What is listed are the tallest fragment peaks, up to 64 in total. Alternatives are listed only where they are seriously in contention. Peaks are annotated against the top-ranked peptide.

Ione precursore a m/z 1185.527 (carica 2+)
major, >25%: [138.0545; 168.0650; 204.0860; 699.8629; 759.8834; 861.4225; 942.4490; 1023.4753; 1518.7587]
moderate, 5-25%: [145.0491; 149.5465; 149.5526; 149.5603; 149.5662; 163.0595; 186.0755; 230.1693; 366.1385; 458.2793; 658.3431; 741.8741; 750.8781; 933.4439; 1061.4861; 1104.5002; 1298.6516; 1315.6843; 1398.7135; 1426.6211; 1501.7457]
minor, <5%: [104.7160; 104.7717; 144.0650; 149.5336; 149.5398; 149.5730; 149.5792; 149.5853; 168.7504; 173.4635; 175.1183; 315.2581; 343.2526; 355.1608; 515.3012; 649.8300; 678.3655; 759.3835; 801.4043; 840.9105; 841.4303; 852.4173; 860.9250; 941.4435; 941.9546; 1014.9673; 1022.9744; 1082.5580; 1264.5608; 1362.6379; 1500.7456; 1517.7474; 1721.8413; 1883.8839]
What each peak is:
y1 +R	175.1183
b1 +[+229.1629]-L	343.2526
b2 +D	458.2793
b3 +G	515.3012
b4 +Y	678.3655
b5 +Y	841.4303
a1	315.2581
ox HexNAc fragment	138.0545
ox HexNAc fragment	144.0650
ox HexNAc-2H2O	168.0650
ox HexNAc-H2O	186.0755
ox HexNAc	204.0860
ox HexHexNAc	366.1385
Y0++	658.3431
Y1++	759.8834
Y2++	861.4225
Y3++	942.4490
Y4++	1023.4753
Y5++	1104.5002
Y0	1315.6843
Y1	1518.7587
Y2	1721.8413
Y3	1883.8839
whole tag	230.1693
Assignment: [+229.1629]-LDGYYN[+1054.3700]VSR
Confidence: 0.90
Competing matches: none in contention
Mods: a TMT 6/10/11-plex tag on the N-terminus and an N-glycan of composition HexNAc2Hex4 on N6
Molecular formula: C96[13C]4H157N16[15N]O48
Matched intensity: 73%
Bonds covered: 6 of 8
Protein's organism: Chaetomium thermophilum
Observed mass: 2369.039 Da
Residues the ladder does not order: N6-S8

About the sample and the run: Species sampled: Thermochaetoides thermophila. Conditions of this sample: strain: CGMCC 3.17990; material: mycelium; medium: CCM medium; time: 3 days growth; temperature: 30, 50 and 55 °C mixed in one TMT set; fraction: 5. Digest: trypsin. Tandem mass spectra were obtained on Q Exactive Plus by means of HCD fragmentation.